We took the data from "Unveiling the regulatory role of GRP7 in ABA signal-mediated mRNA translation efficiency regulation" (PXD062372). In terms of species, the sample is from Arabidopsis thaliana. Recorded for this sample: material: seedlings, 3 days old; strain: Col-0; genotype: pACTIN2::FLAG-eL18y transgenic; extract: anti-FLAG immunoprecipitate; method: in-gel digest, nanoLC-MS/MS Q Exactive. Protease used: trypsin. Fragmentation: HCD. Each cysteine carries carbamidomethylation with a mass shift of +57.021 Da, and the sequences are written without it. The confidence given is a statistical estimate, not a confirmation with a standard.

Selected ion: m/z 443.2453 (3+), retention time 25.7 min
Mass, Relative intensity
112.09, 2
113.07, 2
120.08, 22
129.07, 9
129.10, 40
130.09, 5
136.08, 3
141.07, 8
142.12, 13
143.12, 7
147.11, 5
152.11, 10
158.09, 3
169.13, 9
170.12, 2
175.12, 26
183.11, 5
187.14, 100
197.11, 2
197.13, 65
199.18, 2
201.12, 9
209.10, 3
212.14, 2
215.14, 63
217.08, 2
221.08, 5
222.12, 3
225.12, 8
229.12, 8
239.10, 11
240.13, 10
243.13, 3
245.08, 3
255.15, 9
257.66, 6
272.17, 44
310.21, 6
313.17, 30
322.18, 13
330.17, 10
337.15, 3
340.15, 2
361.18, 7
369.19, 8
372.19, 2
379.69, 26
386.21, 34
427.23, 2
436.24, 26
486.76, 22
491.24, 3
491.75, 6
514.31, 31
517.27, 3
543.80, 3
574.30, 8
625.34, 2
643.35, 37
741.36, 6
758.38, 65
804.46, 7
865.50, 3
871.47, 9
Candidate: ELLTLDEKNPR, high
Elemental formula: C57H98N16O20 | Monoisotopic mass: 1326.7143 Da | Error: -0.2 ppm | Explained intensity: 56% | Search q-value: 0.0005
Identified fragments: 112.09 is imm. R-NH3 | 158.09 is y1-NH3 | 175.12 is y1 | 201.12 is internal LD-CO | 215.14 is a2 | 217.08 is internal DE-CO | 225.12 is b2-H2O | 229.12 is internal LD | 243.13 is b2 | 245.08 is internal DE | 255.15 is y2-NH3 | 257.66 is y4²⁺ | 272.17 is y2 | 313.17 is y5-H2O²⁺ | 322.18 is y5²⁺ | 330.17 is internal TLD | 369.19 is y3-NH3 | 372.19 is internal EKN | 379.69 is y6²⁺ | 386.21 is y3 | 427.23 is y7-H2O²⁺ | 436.24 is y7²⁺ | 486.76 is y8²⁺ | 514.31 is y4 | 625.34 is y5-H2O | 643.35 is y5 | 758.38 is y6 | 871.47 is y7